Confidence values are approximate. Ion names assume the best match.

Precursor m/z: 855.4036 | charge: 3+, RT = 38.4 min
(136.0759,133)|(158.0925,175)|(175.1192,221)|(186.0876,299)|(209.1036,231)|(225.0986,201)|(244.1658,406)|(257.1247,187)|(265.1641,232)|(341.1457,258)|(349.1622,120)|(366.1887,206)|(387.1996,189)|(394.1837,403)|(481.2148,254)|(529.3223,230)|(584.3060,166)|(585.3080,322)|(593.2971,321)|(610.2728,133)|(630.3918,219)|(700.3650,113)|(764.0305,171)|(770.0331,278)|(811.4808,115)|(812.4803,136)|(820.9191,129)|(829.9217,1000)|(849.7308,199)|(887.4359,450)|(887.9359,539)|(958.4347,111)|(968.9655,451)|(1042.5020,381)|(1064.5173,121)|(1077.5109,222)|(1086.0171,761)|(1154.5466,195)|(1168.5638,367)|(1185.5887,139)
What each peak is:
- y1 +R, 175.12
- y4 +RTP, 529.32
- y4^2, 265.16
- y6^2 +ED, 387.20
- y10, 1185.59
- y10^2, 593.30
- y12^2 +TL, 700.37
- y15^2 +GTT, 829.92
- y16^2 +N[Deamidated], 887.44
- y17^2 +Y, 968.97
- y18^2 +F, 1042.50
- y19^2 +S, 1086.02
- y20^2 +H, 1154.55
- y20^3, 770.03
- b2 +NA, 186.09
- b3 +A, 257.12
- b4 +H, 394.18
- b5 +S, 481.21
- y10-NH3, 1168.56
- y15-H2O^2, 820.92
- y19-NH3^2, 1077.51
- b6-H2O, 610.27
- a2, 158.09
- a4, 366.19
- precursor-NH3^3, 849.73
- AH internal, 209.10
- HS internal, 225.10
- imm. Y, 136.08
- y16^2 isotope, 887.94
Hits:
1. NAAHSFYN[Deamidated]GTTTLPISDEDRTPR (prob. 99%)
Calculated monoisotopic mass: 2563.1939 Da
Protein match: GMP synthase [glutamine-hydrolyzing] (GMPS, P49915)
Residues: 298-320

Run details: Sampled organism(s): Homo sapiens. Sample conditions: clinical group: histologically normal; time: adult; material: monocytes; extract: basic reversed-phase peptide fractionation; method: basic reversed-phase fractionation, LTQ Orbitrap Elite; fraction: 16. Fragmented by HCD.